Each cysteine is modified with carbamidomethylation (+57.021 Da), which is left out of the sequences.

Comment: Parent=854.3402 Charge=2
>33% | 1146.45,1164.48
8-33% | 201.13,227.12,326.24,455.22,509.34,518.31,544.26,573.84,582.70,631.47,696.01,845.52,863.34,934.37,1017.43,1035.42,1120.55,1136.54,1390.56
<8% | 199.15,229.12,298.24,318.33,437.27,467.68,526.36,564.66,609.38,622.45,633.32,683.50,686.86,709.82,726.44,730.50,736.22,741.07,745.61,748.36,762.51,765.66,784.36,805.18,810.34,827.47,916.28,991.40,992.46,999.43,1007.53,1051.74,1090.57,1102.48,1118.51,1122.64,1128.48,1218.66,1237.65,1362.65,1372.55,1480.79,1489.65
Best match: GDHEHGDDATEPEVEA - firm
Molecular formula: C68H98N20O32
Calculated mass: 1706.6656 Da
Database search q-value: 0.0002
Order not fixed by the main ion series: G1-G6, E15-A16
Ions assigned:
1164.48  b11
1146.45  b11-H2O
544.26  y5
1390.56  b13
934.37  b9
1017.43  b10-H2O
1035.42  b10
573.84  b11-H2O^2
696.01  b13^2
863.34  b8
201.13  y2-H2O
1136.54  a11
518.31  b10^2
631.47  b12^2
509.34  b10-H2O^2
582.70  b11^2
1489.65  b14
748.36  b7
633.32  b6
318.33  y3
526.36  y5-H2O
827.47  y8-H2O
916.28  b9-H2O
1372.55  b13-H2O
1362.65  a13

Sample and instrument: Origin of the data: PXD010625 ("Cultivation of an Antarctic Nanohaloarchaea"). Experimental condition: run type: fraction series; organism: Candidatus Nanohaloarchaeum antarcticus with Halorubrum lacusprofundi (enrichment co-culture); material: cells (whole cell protein extract); extract: SDS-PAGE gel slice, in-gel trypsin digest; fraction: gel slice 52-95 kDa. The proteins had been digested by trypsin. The mass spectrometer used for acquisition was Orbitrap Fusion Lumos. Fragment m/z values are accurate only to about 0.5.